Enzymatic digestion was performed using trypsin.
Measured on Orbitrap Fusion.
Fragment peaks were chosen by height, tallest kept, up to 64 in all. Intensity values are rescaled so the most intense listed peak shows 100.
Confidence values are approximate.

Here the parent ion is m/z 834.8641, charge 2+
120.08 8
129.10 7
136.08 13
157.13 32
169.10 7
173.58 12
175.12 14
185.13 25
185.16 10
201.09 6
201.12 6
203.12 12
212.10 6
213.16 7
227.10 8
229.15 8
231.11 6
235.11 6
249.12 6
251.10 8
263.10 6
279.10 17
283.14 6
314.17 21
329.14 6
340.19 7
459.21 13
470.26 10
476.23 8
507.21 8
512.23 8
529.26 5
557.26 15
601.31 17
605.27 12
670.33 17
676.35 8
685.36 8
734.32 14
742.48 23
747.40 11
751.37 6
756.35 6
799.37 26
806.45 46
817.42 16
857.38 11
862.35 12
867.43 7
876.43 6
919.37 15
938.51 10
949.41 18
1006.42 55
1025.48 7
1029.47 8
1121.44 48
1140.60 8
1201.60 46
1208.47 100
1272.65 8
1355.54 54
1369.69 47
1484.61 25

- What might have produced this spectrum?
  AIEFSDGSQEEWDR
Est. probability: 0.99

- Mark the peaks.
  120.08 imm(F) | 157.13 a2+ | 175.12 y1+ | 185.13 b2+ | 235.11 FS internal | 314.17 b3+ | 476.23 y3+ | 605.27 y4+ | 734.32 y5+ | 862.35 y6+ | 949.41 y7+ | 1006.42 y8+ | 1121.44 y9+ | 1208.47 y10+ | 1355.54 y11+ | 1484.61 y12+

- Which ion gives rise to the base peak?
  The ion y10+ gives the peak at m/z 1208.47; it corresponds to the last 10 residues (SDGSQEEWDR), charge 1+.

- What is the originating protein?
  Phosphoenolpyruvate carboxykinase [GTP] (pckG, A0A2X0VD47), residues 35 to 48.

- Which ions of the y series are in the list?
  y1, y3, y4, y5, y6, y7, y8, y9, y10, y11 and y12.

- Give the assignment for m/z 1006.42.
  m/z 1006.42 corresponds to y8+, i.e. the last 8 residues (GSQEEWDR), charge 1+.